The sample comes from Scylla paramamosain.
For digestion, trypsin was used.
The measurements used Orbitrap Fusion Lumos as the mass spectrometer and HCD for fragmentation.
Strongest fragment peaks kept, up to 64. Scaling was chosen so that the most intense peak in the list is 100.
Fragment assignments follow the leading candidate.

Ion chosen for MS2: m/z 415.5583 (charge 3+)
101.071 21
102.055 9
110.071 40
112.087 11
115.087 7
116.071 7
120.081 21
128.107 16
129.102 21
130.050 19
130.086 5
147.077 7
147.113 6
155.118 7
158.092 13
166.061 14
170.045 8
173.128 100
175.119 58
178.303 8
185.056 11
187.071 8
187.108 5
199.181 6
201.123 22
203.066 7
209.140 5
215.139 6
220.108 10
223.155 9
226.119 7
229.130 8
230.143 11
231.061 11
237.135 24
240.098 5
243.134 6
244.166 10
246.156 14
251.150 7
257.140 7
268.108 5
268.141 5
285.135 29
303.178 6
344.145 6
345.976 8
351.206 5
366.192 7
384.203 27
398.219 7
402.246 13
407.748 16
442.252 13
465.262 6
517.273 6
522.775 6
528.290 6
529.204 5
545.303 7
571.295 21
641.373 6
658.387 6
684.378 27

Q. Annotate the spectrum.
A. 175.119 [y1 +R], 230.143 [y3++ +QR], 351.206 [y5++ +LE], 407.748 [y6++ +I], 465.262 [y7++ +D], 522.775 [y8++ +D], 201.123 [b2 +TV], 158.092 [y1-NH3], 442.252 [y3-NH3], 571.295 [y4-NH3], 684.378 [y5-NH3], 173.128 [a2], 344.145 [int(DDI)], 101.071 [imm. Q], 102.055 [imm. E], 112.087 [imm. R-NH3]

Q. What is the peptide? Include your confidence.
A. TVDDILEQRR
Estimated probability: 0.99
Close rivals: none

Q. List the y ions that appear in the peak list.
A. y1, y3, y5, y6, y7 and y8.